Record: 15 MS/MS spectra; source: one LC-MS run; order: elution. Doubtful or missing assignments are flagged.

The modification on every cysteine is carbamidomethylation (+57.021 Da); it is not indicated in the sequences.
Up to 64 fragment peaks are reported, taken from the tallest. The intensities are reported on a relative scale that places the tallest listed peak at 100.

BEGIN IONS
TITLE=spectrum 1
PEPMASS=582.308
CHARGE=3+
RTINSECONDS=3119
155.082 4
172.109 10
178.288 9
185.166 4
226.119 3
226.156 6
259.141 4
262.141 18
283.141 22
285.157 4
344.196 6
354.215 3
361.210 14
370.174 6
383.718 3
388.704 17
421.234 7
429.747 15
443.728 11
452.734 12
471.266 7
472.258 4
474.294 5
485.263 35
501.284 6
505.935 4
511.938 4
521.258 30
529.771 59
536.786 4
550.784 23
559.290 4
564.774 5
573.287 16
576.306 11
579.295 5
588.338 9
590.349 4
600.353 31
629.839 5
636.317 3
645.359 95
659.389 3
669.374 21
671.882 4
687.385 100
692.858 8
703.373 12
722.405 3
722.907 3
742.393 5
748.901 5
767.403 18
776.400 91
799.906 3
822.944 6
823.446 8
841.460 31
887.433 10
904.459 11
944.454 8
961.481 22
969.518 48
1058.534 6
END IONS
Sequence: KPQFVSPGQMGNIVDK
Confidence: high
Matched intensity: 88%
Order not fixed by the main ion series: K1-P2
Assignments: int PG (155.08) | int PQ (226.12) | b2 (226.16) | y2 (262.14) | int PGQ (283.14) | int GNI (285.16) | b6++ (344.20) | b3 (354.22) | y3 (361.21) | int SPGQ (370.17) | b7-H2O++ (383.72) | y7++ (388.70) | b8++ (421.23) | y8-H2O++ (443.73) | y8++ (452.73) | int PQFV (472.26) | y4 (474.29) | b9++ (485.26) | b4 (501.28) | y10-NH3++ (521.26) | y10++ (529.77) | b10++ (550.78) | int PQFVS (559.29) | y11-NH3++ (564.77) | y11++ (573.29) | prec-H2O+++ (576.31) | b11++ (579.30) | y5 (588.34) | b5 (600.35) | b12++ (636.32) | y6 (645.36) | a6 (659.39) | b6-H2O (669.37) | b6 (687.39) | b13++ (692.86) | b14++ (742.39) | y7 (776.40) | b15++ (799.91) | b8-H2O (823.45) | b8 (841.46) | y8-NH3 (887.43) | y8 (904.46) | y9-NH3 (944.45) | y9 (961.48) | b9 (969.52) | y10 (1058.53)

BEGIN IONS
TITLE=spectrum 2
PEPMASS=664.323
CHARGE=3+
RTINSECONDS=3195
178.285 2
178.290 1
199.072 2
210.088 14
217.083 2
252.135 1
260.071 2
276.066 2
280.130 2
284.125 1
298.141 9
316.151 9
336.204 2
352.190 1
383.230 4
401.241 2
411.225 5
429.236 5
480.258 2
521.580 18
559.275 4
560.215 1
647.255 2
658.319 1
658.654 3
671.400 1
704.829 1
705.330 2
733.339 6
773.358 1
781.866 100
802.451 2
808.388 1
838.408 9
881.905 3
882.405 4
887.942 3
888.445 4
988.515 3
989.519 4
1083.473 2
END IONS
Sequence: ESVLPGGAIEGDRDDYAAR
Confidence: fairly high
Matched intensity: 66%
Order not fixed by the main ion series: E1-S2, G7-D15, Y16-R19
Assignments: b2-H2O (199.07) | b2 (217.08) | b3 (316.15) | a4 (401.24) | b4-H2O (411.23) | b4 (429.24) | y4 (480.26) | y16+++ (559.28) | prec-H2O+++ (658.32) | prec-NH3+++ (658.65) | y13++ (704.83) | y13++ isotope (705.33) | y14++ (733.34) | y15-NH3++ (773.36) | y15++ (781.87) | y16++ (838.41) | y17++ (887.94) | y17++ isotope (888.45)

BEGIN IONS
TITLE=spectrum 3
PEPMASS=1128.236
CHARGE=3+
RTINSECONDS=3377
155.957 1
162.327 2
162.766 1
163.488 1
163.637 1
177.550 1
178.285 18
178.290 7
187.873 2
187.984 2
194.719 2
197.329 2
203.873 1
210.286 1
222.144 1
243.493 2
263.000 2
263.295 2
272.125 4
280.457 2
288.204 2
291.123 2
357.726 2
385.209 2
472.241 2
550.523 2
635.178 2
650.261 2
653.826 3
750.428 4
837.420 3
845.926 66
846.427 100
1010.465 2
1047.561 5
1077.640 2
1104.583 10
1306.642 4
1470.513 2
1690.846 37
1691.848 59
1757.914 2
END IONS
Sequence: [Acetyl]-CEGYVEKPLYLLIAEWMMAENRWVIAR
Confidence: low
Competing matches: CEGYVEK[Acetyl]PLYLLIAEWMMAENRWVIAR (very low)
The peaks do not settle the modification site.
Assignments (first sequence): b14-H2O++ (837.42) | b14++ (846.43) | b14 (1691.85)

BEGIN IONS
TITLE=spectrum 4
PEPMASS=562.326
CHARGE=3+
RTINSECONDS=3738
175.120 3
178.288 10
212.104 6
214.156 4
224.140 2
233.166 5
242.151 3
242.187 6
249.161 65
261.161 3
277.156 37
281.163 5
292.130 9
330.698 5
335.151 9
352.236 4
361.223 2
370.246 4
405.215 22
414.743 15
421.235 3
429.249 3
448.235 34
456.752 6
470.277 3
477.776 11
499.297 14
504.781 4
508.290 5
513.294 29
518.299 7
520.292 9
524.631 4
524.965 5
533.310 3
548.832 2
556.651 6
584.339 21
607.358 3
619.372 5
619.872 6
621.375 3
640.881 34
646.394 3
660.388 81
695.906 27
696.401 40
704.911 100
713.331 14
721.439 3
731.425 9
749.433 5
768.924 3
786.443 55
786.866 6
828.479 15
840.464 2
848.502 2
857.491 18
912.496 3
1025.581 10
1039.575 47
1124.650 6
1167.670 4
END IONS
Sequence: IYQLKPNPAVLICR
Confidence: high
Matched intensity: 86%
Order not fixed by the main ion series: P6-N7
Assignments: y1 (175.12) | int PN (212.10) | int QL-CO (214.16) | int QL (242.15) | int LK (242.19) | a2 (249.16) | b2 (277.16) | y4++ (281.16) | int YQ (292.13) | y5++ (330.70) | y2 (335.15) | int QLK (370.25) | b3 (405.22) | y7++ (414.74) | b7++ (429.25) | y3 (448.24) | y12+++ (470.28) | b8++ (477.78) | b9-NH3++ (504.78) | b9++ (513.29) | b4 (518.30) | y9++ (520.29) | y13+++ (524.63) | y13+++ isotope (524.97) | int YQLK (533.31) | prec-NH3+++ (556.65) | y10++ (584.34) | b11++ (619.37) | b11++ isotope (619.87) | y11++ (640.88) | b5 (646.39) | y5 (660.39) | y12-NH3++ (696.40) | y12++ (704.91) | y6 (731.43) | y13++ (786.44) | y7 (828.48) | b7-NH3 (840.46) | b7 (857.49) | b9 (1025.58) | y9 (1039.58) | b10 (1124.65) | y10 (1167.67)

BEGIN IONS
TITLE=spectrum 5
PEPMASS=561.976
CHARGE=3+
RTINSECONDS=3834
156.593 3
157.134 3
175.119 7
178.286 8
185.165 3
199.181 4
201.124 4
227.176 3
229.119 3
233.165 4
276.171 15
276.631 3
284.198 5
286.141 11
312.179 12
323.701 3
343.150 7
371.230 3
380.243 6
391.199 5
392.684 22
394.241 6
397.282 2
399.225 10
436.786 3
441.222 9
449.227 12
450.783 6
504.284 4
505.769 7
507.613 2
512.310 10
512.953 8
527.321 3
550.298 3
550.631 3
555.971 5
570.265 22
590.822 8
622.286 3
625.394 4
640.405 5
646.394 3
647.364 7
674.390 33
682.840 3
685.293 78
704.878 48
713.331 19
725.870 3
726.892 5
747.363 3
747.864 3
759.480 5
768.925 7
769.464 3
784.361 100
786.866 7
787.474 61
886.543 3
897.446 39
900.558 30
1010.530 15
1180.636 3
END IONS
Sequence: FKDLGLLIVDEEHR
Confidence: high
Matched intensity: 85%
Order not fixed by the main ion series: G5-L6
Assignments: y2++ (156.59) | y1 (175.12) | int LL-CO (199.18) | int DL-CO (201.12) | int LL (227.18) | int DL (229.12) | b2 (276.17) | y4-H2O++ (276.63) | int LGL (284.20) | int DLG (286.14) | y2 (312.18) | y5++ (343.15) | b3 (391.20) | y6++ (392.68) | b7++ (394.24) | int LGLL (397.28) | int DLGL (399.23) | y3 (441.22) | y7++ (449.23) | b8++ (450.78) | b4 (504.28) | y8++ (505.77) | y13+++ (512.95) | prec-H2O+++ (555.97) | y4 (570.27) | y10++ (590.82) | a6 (646.39) | y11++ (647.36) | b6 (674.39) | y5 (685.29) | y12++ (704.88) | a7 (759.48) | y13++ (768.93) | b7-H2O (769.46) | y6 (784.36) | b7 (787.47) | y7 (897.45) | b8 (900.56) | y8 (1010.53) | y10 (1180.64)

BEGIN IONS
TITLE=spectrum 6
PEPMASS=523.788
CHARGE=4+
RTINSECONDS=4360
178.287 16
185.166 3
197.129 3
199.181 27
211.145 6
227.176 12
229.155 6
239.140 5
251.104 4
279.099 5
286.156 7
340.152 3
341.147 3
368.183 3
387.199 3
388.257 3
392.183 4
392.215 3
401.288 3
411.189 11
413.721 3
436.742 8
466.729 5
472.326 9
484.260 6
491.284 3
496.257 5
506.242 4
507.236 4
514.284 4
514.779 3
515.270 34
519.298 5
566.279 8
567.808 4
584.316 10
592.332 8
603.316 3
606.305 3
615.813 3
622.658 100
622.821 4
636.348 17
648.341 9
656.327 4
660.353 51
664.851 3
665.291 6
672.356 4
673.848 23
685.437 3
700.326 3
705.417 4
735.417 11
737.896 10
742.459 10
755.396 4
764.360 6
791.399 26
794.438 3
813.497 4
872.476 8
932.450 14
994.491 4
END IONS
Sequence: ILDYIKPDYVHVLYQGR
Confidence: high
Matched intensity: 51%
Order not fixed by the main ion series: P7-D8, Y9-V10, L13-R17
Assignments: a2 (199.18) | b2 (227.18) | int DY-CO (251.10) | int DY (279.10) | int LDY (392.18) | y7++ (436.74) | y4-NH3 (506.24) | y9++ (567.81) | y14+++ (584.32) | y15+++ (622.66) | y5 (636.35) | y16+++ (660.35) | y11++ (673.85) | y6 (735.42) | y12++ (737.90) | y13++ (794.44) | y7 (872.48)

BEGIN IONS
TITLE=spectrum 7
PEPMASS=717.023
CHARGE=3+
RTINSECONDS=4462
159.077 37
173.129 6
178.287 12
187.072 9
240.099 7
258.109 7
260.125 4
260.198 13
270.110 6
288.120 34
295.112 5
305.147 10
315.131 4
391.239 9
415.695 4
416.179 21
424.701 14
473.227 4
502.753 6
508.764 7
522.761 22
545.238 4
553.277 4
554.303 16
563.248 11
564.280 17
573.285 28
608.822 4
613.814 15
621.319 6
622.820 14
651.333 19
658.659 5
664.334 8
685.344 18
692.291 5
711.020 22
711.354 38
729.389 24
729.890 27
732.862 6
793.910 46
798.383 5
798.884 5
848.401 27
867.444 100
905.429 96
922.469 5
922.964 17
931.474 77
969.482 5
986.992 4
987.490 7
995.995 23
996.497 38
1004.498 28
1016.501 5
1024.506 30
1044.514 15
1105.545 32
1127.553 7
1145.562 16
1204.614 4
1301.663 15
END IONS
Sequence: TGEQFERPVTVGYMYMLK
Confidence: high
Matched intensity: 95%
Order not fixed by the main ion series: L17-K18
Assignments: b2 (159.08) | int GE (187.07) | int EQ-H2O (240.10) | int EQ (258.11) | a3 (260.13) | y2 (260.20) | b3-H2O (270.11) | b3 (288.12) | int YM (295.11) | int GEQ (315.13) | y3 (391.24) | b7-H2O++ (415.70) | b4 (416.18) | b7++ (424.70) | b8++ (473.23) | y8++ (502.75) | b9++ (522.76) | b5-H2O (545.24) | y9++ (553.28) | y4 (554.30) | b5 (563.25) | b10-H2O++ (564.28) | b10++ (573.29) | b11-H2O++ (613.81) | y15+++ (621.32) | b11++ (622.82) | b12++ (651.33) | y16+++ (664.33) | y5 (685.34) | b6 (692.29) | prec-H2O+++ (711.02) | prec-NH3+++ (711.35) | y12++ (729.39) | y12++ isotope (729.89) | b13++ (732.86) | y13++ (793.91) | b14++ (798.38) | b14++ isotope (798.88) | b7 (848.40) | y14++ (867.44) | y7 (905.43) | y15-H2O++ (922.47) | y15-NH3++ (922.96) | y15++ (931.47) | y16-H2O++ (986.99) | y16-NH3++ (987.49) | y16++ (996.00) | y16++ isotope (996.50) | y8 (1004.50) | y17++ (1024.51) | b9 (1044.51) | y9 (1105.55) | b10-H2O (1127.55) | b10 (1145.56) | y10 (1204.61) | b12 (1301.66)

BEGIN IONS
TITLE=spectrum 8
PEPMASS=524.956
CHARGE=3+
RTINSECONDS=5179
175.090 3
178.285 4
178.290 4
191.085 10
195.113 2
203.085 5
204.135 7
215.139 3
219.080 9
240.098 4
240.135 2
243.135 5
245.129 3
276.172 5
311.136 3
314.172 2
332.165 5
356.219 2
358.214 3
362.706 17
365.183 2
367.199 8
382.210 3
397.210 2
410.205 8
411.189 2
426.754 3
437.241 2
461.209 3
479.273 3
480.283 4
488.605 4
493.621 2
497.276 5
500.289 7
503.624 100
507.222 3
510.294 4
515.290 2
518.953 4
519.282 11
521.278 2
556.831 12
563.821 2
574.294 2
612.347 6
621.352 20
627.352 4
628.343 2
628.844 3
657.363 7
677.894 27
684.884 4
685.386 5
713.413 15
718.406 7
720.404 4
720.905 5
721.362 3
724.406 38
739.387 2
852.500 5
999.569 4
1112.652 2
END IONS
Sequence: M[Oxidation]ALELFKPFIYGK
Confidence: high
Matched intensity: 79%
Order not fixed by the main ion series: G12-K13
Assignments: a2 (191.09) | y2 (204.14) | int LE-CO (215.14) | b2 (219.08) | int LE (243.14) | int PF (245.13) | int FK (276.17) | int ALE (314.17) | b3 (332.17) | int LEL (356.22) | int PFI (358.21) | y6++ (362.71) | y3 (367.20) | b4-CH4SO (397.21) | y7++ (426.75) | b4 (461.21) | y4 (480.28) | y8++ (500.29) | prec-CH4SO+++ (503.62) | b5-CH4SO (510.29) | prec-H2O+++ (518.95) | prec-NH3+++ (519.28) | int PFIY (521.28) | y9++ (556.83) | b5 (574.29) | y10-H2O++ (612.35) | y10++ (621.35) | y5 (627.35) | b6-CH4SO (657.36) | y11++ (677.89) | y12++ (713.41) | b6 (721.36) | y6 (724.41) | y7 (852.50) | y8 (999.57) | y9 (1112.65)

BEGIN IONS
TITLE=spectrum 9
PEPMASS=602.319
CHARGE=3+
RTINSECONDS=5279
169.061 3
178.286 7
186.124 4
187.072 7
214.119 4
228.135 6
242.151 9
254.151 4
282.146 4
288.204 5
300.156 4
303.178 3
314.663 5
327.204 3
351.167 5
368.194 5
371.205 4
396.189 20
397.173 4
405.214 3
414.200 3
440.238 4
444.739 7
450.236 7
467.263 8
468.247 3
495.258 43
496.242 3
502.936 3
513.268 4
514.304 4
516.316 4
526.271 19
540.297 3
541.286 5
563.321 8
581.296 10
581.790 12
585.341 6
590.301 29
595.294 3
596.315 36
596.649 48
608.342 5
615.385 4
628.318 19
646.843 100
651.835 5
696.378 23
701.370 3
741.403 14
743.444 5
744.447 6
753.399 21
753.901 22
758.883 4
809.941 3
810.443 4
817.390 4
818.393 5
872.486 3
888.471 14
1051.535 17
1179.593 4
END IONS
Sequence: EGLNVLQYFISTHGAR
Confidence: high
Matched intensity: 83%
Order not fixed by the main ion series: E1-G2, G14-R16
Assignments: b2-H2O (169.06) | int NV-CO (186.12) | b2 (187.07) | int NV (214.12) | int LN (228.14) | int LQ (242.15) | b3-H2O (282.15) | b3 (300.16) | y3 (303.18) | y6++ (314.66) | int LNV (327.20) | y7++ (371.21) | b4-H2O (396.19) | b4-NH3 (397.17) | int LQY (405.21) | b4 (414.20) | y4 (440.24) | y8++ (444.74) | b5-H2O (495.26) | b5-NH3 (496.24) | b5 (513.27) | y9++ (526.27) | y14+++ (540.30) | y5 (541.29) | y10-H2O++ (581.30) | y10-NH3++ (581.79) | y10++ (590.30) | prec-H2O+++ (596.32) | prec-NH3+++ (596.65) | b6-H2O (608.34) | y6 (628.32) | y11++ (646.84) | y12++ (696.38) | y7 (741.40) | y13++ (753.40) | y13++ isotope (753.90) | y14++ (809.94) | y14++ isotope (810.44) | y8 (888.47) | y9 (1051.54) | y10 (1179.59)
Probably co-isolated: ERAEISMLEGAVLDIR, 3+, precursor 601.32. Ions: y2 (288.20) | y4 (516.32) | y5 (615.39) | y7 (743.44) | b7 (817.39) | y8 (872.49)

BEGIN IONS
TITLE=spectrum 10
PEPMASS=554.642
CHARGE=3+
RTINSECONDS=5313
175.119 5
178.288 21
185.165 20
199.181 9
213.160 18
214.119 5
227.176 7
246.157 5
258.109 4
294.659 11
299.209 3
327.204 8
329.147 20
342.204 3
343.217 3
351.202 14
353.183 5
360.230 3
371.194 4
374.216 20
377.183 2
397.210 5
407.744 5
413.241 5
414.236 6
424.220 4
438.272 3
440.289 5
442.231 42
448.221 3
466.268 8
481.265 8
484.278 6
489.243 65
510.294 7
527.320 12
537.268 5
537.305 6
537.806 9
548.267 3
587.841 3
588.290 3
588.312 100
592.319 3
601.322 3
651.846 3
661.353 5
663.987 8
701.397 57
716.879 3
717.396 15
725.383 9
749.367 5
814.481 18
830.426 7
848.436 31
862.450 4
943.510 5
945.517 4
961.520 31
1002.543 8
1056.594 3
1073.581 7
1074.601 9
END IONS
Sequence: VLFTQAGMLLVDQAR
Confidence: high
Matched intensity: 67%
Order not fixed by the main ion series: V1-L2
Assignments: y1 (175.12) | a2 (185.17) | int LL-CO (199.18) | b2 (213.16) | int LL (227.18) | y2 (246.16) | y5++ (294.66) | y6++ (351.20) | b3 (360.23) | y3 (374.22) | int FTQ (377.18) | y7++ (407.74) | int FTQA (448.22) | y4 (489.24) | y5 (588.31) | y11-H2O++ (592.32) | y11++ (601.32) | y12++ (651.85) | y6 (701.40) | b7 (717.40) | y13++ (725.38) | y7 (814.48) | b8-H2O (830.43) | b8 (848.44) | b9-H2O (943.51) | y8 (945.52) | b9 (961.52) | y9 (1002.54) | b10-H2O (1056.59) | y10 (1073.58) | b10 (1074.60)

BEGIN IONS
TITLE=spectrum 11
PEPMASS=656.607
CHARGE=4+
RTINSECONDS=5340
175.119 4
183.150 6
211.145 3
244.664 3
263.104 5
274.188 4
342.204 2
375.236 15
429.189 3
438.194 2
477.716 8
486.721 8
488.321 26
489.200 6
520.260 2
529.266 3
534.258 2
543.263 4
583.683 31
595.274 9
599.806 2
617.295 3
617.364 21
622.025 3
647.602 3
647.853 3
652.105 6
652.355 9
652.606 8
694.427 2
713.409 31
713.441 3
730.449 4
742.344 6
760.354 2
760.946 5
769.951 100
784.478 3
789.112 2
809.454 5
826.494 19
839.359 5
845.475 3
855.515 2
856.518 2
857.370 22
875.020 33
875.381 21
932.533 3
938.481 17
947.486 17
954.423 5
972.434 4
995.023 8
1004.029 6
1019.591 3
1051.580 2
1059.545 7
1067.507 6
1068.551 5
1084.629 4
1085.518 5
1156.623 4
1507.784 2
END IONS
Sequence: EEKPEFDPILLRPVDDLELTVR
Confidence: high
Matched intensity: 91%
Order not fixed by the main ion series: K3-F6, L11-R12, P13-D15
Assignments: y1 (175.12) | int PI-CO (183.15) | int PI (211.15) | y4++ (244.66) | int FD (263.10) | y2 (274.19) | y3 (375.24) | b7-H2O++ (429.19) | b7++ (438.19) | b8-H2O++ (477.72) | b8++ (486.72) | y4 (488.32) | int PEFD (489.20) | b9-H2O++ (534.26) | b9++ (543.26) | y15+++ (583.68) | b5-H2O (595.27) | b10++ (599.81) | y5 (617.36) | y16+++ (622.03) | prec-H2O++++ (652.11) | prec-NH3++++ (652.36) | prec-NH3++++ isotope (652.61) | y12++ (713.41) | y6 (730.45) | b6-H2O (742.34) | b6 (760.35) | y13-H2O++ (760.95) | y13++ (769.95) | y20+++ (789.11) | y14++ (826.49) | y7 (845.48) | b7-H2O (857.37) | y15++ (875.02) | b7 (875.38) | y16++ (932.53) | b16-H2O++ (938.48) | b16++ (947.49) | b8-H2O (954.42) | b8 (972.43) | b17-H2O++ (995.02) | b17++ (1004.03) | b18-H2O++ (1059.55) | b9-H2O (1067.51) | b18++ (1068.55) | b9 (1085.52) | y10 (1156.62)

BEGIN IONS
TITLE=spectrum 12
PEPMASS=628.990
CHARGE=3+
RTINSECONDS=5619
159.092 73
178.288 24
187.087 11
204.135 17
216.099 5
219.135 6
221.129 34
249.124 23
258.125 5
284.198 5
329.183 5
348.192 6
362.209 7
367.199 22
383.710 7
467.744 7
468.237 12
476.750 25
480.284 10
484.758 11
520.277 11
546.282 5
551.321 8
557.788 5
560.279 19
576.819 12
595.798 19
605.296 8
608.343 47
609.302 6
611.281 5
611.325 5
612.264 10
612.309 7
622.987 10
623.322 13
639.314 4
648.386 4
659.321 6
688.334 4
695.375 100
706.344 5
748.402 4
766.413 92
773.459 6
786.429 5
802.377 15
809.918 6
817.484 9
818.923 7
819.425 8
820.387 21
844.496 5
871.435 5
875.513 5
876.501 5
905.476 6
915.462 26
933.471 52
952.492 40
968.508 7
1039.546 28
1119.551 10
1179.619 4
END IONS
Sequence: TFLDQTGGLWASGALYGK
Confidence: high
Matched intensity: 76%
Order not fixed by the main ion series: T1-F2, D4-Q5, G17-K18
Assignments: imm W (159.09) | y2 (204.14) | int TGG (216.10) | a2 (221.13) | b2 (249.12) | int WA (258.13) | int TGGL (329.18) | y7++ (348.19) | b3 (362.21) | y3 (367.20) | y8++ (383.71) | y9-H2O++ (467.74) | y9-NH3++ (468.24) | y9++ (476.75) | y4 (480.28) | y16+++ (546.28) | y5 (551.32) | b5 (605.30) | y6 (608.34) | prec-H2O+++ (622.99) | prec-H2O+++ isotope (623.32) | b6-H2O (688.33) | y7 (695.38) | b6 (706.34) | y8-H2O (748.40) | y8 (766.41) | b8-H2O (802.38) | y16-H2O++ (809.92) | y16++ (818.92) | y16++ isotope (819.43) | b8 (820.39) | a9 (905.48) | b9-H2O (915.46) | b9 (933.47) | y9 (952.49) | b10 (1119.55) | y12 (1179.62)

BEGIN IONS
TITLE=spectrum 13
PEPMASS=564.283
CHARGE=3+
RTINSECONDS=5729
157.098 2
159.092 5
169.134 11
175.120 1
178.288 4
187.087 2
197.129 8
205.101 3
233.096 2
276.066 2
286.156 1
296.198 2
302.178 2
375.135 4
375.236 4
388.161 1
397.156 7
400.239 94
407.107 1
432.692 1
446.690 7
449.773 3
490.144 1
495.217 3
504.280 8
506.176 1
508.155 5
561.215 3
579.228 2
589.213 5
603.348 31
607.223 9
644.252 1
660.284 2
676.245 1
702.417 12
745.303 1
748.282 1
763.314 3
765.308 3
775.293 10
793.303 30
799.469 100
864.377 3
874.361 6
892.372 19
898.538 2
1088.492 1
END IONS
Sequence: TMCDVWVPVVESLR
Confidence: high
Matched intensity: 92%
Order not fixed by the main ion series: T1-M2, C3-D4, S12-L13
Assignments: imm W (159.09) | int VP-CO (169.13) | y1 (175.12) | int VP (197.13) | a2 (205.10) | b2 (233.10) | int CD (276.07) | int VW (286.16) | int VPV (296.20) | y5++ (302.18) | int CDV (375.14) | y3 (375.24) | y7++ (400.24) | int MCD (407.11) | y8++ (449.77) | b4-H2O (490.14) | y4 (504.28) | int MCDV (506.18) | b4 (508.16) | int CDVW (561.22) | a5 (579.23) | b5-H2O (589.21) | y5 (603.35) | b5 (607.22) | y6 (702.42) | a6 (765.31) | b6-H2O (775.29) | b6 (793.30) | y7 (799.47) | a7 (864.38) | b7-H2O (874.36) | b7 (892.37) | y8 (898.54) | b9 (1088.49)

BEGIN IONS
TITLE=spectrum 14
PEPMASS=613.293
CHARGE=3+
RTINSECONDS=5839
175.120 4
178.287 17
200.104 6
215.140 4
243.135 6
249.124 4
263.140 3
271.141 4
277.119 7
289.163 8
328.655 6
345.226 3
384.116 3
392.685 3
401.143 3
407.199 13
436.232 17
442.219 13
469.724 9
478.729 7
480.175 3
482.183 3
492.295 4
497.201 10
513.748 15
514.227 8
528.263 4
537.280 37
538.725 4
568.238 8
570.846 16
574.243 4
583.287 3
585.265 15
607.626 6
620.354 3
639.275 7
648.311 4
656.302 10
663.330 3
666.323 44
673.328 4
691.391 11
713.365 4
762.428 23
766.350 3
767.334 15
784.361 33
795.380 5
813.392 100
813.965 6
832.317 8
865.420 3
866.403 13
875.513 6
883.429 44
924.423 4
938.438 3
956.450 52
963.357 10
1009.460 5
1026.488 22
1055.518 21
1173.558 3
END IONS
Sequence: LDCDAEQMIAAQFGLR
Confidence: fairly high
Matched intensity: 10%
Order not fixed by the main ion series: L1-Q7, G14-L15
Assignments: y1 (175.12) | y3 (345.23) | y4 (492.30) | y5 (620.35) | y6 (691.39) | y7 (762.43) | b7 (832.32) | y8 (875.51) | b8 (963.36)

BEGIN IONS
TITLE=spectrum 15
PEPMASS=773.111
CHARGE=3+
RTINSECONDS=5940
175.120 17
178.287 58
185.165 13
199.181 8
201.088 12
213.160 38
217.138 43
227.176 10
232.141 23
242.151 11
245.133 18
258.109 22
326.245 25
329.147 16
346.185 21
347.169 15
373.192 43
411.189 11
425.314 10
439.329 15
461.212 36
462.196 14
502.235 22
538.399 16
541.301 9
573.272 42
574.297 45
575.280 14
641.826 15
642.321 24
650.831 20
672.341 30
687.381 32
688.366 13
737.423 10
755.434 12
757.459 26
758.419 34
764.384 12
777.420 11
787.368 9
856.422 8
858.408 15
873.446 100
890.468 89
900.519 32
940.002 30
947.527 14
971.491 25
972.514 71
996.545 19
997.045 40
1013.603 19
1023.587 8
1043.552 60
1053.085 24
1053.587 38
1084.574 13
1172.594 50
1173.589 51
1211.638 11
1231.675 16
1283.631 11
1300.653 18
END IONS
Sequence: VLIIVPETLQHQWLVEMLR
Confidence: fairly high
Matched intensity: 24%
Order not fixed by the main ion series: V1-L2, P6-E7, T8-Q10, H11-L18
Assignments: y1 (175.12) | a2 (185.17) | b2 (213.16) | b3 (326.25) | b4 (439.33) | b5 (538.40) | y12++ (777.42) | y14++ (890.47) | y15++ (940.00) | y16++ (996.55) | y16++ isotope (997.05) | y17++ (1053.09) | y17++ isotope (1053.59) | y9 (1211.64)

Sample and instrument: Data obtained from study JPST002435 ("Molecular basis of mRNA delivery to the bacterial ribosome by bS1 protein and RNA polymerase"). Organism(s): Escherichia coli. Sample details: fraction: peptide SEC fraction 10. Digestion protease: trypsin. The instrument in this experiment was Orbitrap Fusion Lumos; ions were fragmented by HCD.